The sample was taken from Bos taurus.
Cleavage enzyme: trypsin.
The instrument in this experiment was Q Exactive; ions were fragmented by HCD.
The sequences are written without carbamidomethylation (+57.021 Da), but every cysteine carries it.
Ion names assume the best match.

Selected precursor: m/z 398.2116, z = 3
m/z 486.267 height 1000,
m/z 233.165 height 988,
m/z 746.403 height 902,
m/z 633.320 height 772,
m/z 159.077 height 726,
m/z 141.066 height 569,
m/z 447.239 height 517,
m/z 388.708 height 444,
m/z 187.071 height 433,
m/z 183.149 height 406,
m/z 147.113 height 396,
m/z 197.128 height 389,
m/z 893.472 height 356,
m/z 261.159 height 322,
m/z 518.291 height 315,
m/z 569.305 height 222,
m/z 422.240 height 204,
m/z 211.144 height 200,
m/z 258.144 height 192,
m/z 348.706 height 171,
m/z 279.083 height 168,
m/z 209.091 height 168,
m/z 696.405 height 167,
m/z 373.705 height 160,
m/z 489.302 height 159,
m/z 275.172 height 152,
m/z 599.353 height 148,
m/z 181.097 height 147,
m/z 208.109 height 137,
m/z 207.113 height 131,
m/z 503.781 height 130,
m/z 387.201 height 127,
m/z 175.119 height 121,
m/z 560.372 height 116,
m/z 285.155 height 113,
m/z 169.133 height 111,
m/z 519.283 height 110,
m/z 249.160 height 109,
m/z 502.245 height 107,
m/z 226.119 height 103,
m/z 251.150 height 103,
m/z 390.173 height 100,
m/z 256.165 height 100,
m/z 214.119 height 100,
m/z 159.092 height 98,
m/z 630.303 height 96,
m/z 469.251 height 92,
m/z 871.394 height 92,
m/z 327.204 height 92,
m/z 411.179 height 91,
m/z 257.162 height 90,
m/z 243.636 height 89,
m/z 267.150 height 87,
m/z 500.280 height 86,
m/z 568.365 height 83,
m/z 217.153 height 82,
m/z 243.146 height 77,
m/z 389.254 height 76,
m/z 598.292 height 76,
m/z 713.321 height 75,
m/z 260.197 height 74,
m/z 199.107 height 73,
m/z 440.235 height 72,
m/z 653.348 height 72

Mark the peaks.
147.113 y1 +K | 389.254 y3 +NK | 518.291 y4 +E | 633.320 y5 +D | 746.403 y6 +L | 373.705 y6^2 | 893.472 y7 +F | 447.239 y7^2 | 503.781 y8^2 +I | 187.071 b2 +GE | 500.280 y4-H2O | 159.077 a2

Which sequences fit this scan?
GEIFLDENKK [high, 99%]
Likely interfering peptide: VSWHPLSADEGQHK, 4+, precursor 398.45. Ions: 469.251 y4 | 598.292 y5 | 713.321 y6 | 871.394 y8